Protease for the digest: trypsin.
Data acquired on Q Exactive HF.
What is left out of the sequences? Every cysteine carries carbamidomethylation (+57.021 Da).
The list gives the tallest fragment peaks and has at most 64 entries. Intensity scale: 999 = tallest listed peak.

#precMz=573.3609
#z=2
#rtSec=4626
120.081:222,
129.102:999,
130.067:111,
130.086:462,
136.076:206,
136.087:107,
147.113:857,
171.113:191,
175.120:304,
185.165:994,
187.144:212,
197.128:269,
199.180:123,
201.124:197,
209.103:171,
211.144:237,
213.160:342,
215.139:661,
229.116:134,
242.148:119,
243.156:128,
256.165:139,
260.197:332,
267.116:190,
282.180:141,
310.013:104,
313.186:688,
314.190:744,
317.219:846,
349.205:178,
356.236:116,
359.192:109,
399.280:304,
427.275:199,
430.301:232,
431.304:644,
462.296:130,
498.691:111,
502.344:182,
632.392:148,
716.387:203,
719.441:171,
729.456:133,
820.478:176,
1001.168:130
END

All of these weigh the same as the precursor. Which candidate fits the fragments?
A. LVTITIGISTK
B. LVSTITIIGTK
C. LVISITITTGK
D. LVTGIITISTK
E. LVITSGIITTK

Option E, LVITSGIITTK.

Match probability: 99%
Labelled peaks:
- 129.102: y1-H2O+
- 185.165: a2+
- 147.113: y1+
- 130.086: y1-NH3+
- 213.160: b2+
- 349.205: y3+
- 820.478: y8+
- 719.441: y7+
- 632.392: y6+
- 462.296: y4+
- 359.192: ITSG internal